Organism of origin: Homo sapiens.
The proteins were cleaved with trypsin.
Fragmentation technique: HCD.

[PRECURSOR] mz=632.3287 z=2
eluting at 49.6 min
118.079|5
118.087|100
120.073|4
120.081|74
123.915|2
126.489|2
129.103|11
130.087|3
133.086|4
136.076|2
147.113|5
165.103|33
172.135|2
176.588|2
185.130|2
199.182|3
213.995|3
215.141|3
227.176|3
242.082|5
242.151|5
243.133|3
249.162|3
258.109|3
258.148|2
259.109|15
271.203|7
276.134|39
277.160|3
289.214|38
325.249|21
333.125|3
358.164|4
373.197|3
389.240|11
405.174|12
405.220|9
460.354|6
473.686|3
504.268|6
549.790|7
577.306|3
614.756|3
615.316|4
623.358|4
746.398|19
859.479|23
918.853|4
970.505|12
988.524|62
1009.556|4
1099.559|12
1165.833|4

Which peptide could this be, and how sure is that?
FQELLQ[Deamidated]DLEK (0.99)

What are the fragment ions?
120.081 = immonium F, 988.524 = y8+, 276.134 = b2+, 859.479 = y7+, 746.398 = y6+, 259.109 = b2-NH3+, 1099.559 = y9-NH3+, 405.174 = b3+, 389.240 = y3+, 129.103 = y1-H2O+, 549.790 = y9-H2O++, 504.268 = y4+, 147.113 = y1+, 358.164 = internal LQ[Deamidated]D, 215.141 = internal EL-CO, 258.109 = internal QE, 227.176 = internal LL, 130.087 = y1-NH3+, 243.133 = internal EL, 199.182 = internal LL-CO, 258.148 = y2-H2O+

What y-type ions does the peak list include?
y1, y3, y4, y6, y7 and y8.